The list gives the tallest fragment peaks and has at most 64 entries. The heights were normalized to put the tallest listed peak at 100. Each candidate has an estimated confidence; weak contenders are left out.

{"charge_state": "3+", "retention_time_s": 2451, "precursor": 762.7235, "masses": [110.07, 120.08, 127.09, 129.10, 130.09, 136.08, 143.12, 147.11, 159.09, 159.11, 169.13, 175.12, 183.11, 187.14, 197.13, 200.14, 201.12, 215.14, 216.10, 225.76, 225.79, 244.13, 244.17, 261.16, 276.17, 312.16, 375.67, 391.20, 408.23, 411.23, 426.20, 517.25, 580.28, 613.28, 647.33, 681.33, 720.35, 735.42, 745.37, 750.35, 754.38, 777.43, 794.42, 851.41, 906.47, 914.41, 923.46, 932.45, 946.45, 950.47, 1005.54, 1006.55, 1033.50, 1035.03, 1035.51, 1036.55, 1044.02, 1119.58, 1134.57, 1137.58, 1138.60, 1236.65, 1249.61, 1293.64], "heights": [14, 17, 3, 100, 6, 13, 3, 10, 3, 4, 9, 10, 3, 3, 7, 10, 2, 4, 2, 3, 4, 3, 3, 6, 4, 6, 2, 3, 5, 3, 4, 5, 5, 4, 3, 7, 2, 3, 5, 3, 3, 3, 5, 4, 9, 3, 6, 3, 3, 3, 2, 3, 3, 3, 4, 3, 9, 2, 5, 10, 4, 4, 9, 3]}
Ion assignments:
- y1-H2O, 129.10
- Imm-F, 120.08
- Imm-H, 110.07
- b2, 200.14
- y10, 1137.58
- y1, 147.11
- y19++, 1044.02
- y6, 681.33
- y2, 261.16
- y1-NH3, 130.09
- y8, 923.46
- internal PVD, 312.16
- y5, 580.28
- y7, 794.42
- y3, 408.23
- b10-NH3++, 517.25
- y11, 1236.65
- y19-NH3++, 1035.51
- b2-NH3, 183.11
- b9-NH3, 932.45
- y9, 1036.55
- y19-H2O++, 1035.03
- y3-NH3, 391.20
- y2-NH3, 244.13
- internal PVDV, 411.23
- b10-NH3, 1033.50
- y10-H2O, 1119.58
Sequence: AKPVDVSDHTVTLELTGDFNK (very strong, 99%)
Theoretical neutral mass: 2285.1539 Da; Precursor mass error: -2.3 ppm; Explained intensity: 62%; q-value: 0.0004

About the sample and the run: Protease: trypsin. Acquired with HCD fragmentation.